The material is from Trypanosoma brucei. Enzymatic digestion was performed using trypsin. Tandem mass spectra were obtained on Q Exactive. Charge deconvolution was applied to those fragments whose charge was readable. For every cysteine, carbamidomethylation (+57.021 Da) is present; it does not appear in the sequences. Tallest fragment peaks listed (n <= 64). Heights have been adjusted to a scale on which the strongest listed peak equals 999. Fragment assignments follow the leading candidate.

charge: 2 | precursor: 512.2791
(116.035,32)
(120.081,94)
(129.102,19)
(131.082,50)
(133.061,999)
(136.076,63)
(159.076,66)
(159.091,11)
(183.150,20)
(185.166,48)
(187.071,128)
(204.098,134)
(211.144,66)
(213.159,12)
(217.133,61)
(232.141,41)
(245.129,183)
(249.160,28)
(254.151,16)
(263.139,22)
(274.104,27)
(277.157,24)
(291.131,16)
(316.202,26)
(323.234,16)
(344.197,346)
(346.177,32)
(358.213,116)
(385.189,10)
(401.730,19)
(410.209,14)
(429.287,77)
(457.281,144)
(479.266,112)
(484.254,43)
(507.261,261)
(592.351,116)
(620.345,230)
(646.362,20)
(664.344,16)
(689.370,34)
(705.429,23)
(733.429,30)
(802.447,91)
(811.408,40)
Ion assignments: 116.035 [y1-NH3], 120.081 [immonium F], 131.082 [internal SA-CO], 133.061 [y1], 136.076 [immonium Y], 159.076 [internal SA], 183.150 [a2], 187.071 [y2-NH3], 204.098 [y2], 211.144 [b2], 217.133 [internal PF-CO], 245.129 [internal PF], 249.160 [internal YI-CO], 263.139 [internal VY], 274.104 [y3-NH3], 277.157 [internal YI], 291.131 [y3], 344.197 [internal PFV], 358.213 [b3], 410.209 [internal FVY], 429.287 [a4], 457.281 [b4], 507.261 [internal PFVY], 592.351 [a5], 620.345 [b5], 705.429 [a6], 733.429 [b6], 802.447 [b7-H2O]
Rank 1: IPFVYISAN
Confidence in the match: 99%
PTMs: none
Formula: C50H74N10O13
Bonds covered: 7 of 8
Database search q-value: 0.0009
Peptide ends: one end was not made by the enzyme
Order not fixed by the main ion series: I1-P2